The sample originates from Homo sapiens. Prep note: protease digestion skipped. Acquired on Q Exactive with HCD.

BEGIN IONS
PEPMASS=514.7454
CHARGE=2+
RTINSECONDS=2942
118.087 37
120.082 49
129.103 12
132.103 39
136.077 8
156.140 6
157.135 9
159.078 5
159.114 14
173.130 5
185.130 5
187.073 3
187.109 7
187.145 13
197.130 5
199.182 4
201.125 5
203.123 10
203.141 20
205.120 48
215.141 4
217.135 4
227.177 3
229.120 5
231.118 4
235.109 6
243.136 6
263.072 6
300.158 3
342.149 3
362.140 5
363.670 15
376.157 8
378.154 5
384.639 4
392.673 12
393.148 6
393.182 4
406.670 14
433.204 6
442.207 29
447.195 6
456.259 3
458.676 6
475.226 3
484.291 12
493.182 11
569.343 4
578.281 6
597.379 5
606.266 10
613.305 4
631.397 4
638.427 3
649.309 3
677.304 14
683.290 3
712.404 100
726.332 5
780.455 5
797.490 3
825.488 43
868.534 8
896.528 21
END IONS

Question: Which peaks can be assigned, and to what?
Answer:
F immonium	120.082
y2	205.120
y1	118.087
b6	677.304
b4	493.182
a2	203.123
b5	606.266
internal M[+15.9949]DL	376.157
y2-18	187.109
internal M[+15.9949]DLA	447.195
internal VM[+15.9949]D	362.140
b3	378.154
b2	231.118
b6-64	613.305
a6	649.309
internal DLA	300.158
internal VM[+15.9949]DL	475.226

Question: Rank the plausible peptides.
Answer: MVM[+15.9949]DLAFSV [0.95]

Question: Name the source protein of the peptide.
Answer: WD repeat-containing protein 75 (WDR75, Q8IWA0), residues 250 to 258.

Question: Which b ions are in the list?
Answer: b2, b3, b4, b5 and b6.